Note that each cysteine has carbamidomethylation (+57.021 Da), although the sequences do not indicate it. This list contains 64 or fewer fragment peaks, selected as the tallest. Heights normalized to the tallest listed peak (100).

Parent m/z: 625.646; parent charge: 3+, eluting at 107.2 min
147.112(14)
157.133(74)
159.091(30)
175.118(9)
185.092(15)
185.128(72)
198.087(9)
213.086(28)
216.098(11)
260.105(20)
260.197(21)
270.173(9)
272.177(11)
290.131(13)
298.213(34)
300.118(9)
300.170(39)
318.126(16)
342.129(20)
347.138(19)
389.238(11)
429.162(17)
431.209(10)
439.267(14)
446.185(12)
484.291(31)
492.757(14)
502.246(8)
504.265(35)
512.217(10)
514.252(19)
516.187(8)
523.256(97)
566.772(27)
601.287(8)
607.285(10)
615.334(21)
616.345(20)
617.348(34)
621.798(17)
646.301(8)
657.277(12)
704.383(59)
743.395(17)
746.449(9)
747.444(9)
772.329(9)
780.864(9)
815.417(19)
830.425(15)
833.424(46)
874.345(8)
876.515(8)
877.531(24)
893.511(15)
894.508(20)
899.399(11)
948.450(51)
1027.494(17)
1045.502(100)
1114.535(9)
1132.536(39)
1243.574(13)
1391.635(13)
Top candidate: ALIWMQSPDESLDELK (99%)
Modified residues: none
Chemical formula: C83H131N19O28S
Calculated mass: 1873.9132 Da
Share of listed intensity explained: 82%
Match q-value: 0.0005
Precursor neutral mass: 1873.916 Da
Stretches of unproven order: A1-L2
Peak identities:
1045.502  y9
523.256  y9 2+
157.133  a2
185.128  b2
704.383  y6
948.450  y8
833.424  y7
1132.536  y10
300.170  y5-H2O 2+
504.265  y4
298.213  b3
617.348  y5
484.291  b4
159.091  imm W
213.086  PD internal
566.772  y10 2+
260.197  y2
615.334  b5
260.105  MQ internal
342.129  PDE internal
514.252  y9-H2O 2+
815.417  y7-H2O
347.138  MQS internal
1027.494  y9-H2O
429.162  SPDE internal
743.395  b6
621.798  y11-H2O 2+
318.126  WM internal
830.425  b7
185.092  SP internal
147.112  y1
1391.635  y12
1243.574  y11-NH3
290.131  WM-CO internal
446.185  WMQ internal
216.098  QS internal
389.238  y3
431.209  IWM internal
300.118  SPD internal
1114.535  y10-H2O
198.087  QS-H2O internal

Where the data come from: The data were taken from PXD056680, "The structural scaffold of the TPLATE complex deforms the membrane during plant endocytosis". Sample source (organism): Arabidopsis thaliana. Enzyme used for proteolysis: trypsin.